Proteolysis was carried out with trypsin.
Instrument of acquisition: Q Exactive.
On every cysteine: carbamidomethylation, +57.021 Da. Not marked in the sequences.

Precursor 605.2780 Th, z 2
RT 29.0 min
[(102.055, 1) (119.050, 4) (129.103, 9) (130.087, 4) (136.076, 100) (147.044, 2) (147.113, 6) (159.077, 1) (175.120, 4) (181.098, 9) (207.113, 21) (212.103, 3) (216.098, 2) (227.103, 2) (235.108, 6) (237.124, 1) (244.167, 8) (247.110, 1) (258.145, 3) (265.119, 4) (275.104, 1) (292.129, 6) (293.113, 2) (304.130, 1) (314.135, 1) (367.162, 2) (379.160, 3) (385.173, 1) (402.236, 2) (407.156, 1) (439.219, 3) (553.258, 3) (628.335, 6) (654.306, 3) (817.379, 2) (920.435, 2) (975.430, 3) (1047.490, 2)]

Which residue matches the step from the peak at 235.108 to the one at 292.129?
Delta = 57.021; match: glycine (G) (residue mass 57.021).

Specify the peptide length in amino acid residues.
10 residues.

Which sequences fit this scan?
YAGTYTNYEK
Certainty: 99%
Next best: none in contention

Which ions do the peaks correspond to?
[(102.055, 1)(imm(E)) (119.050, 4)(?) (129.103, 9)(y1-H2O) (130.087, 4)(y1-NH3) (136.076, 100)(imm(Y)) (147.044, 2)(?) (147.113, 6)(y1) (159.077, 1)(int GT) (175.120, 4)(?) (181.098, 9)(?) (207.113, 21)(a2) (212.103, 3)(?) (216.098, 2)(int TN) (227.103, 2)(?) (235.108, 6)(b2) (237.124, 1)(int TY-CO) (244.167, 8)(?) (247.110, 1)(int TY-H2O) (258.145, 3)(y2-H2O) (265.119, 4)(int TY) (275.104, 1)(int YE-H2O) (292.129, 6)(b3) (293.113, 2)(int YE) (304.130, 1)(?) (314.135, 1)(?) (367.162, 2)(?) (379.160, 3)(int YTN) (385.173, 1)(?) (402.236, 2)(?) (407.156, 1)(int NYE) (439.219, 3)(y3) (553.258, 3)(y4) (628.335, 6)(?) (654.306, 3)(y5) (817.379, 2)(y6) (920.435, 2)(?) (975.430, 3)(y8) (1047.490, 2)(?)]

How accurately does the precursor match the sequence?
The expected m/z is 605.2748, making the error +5.4 ppm.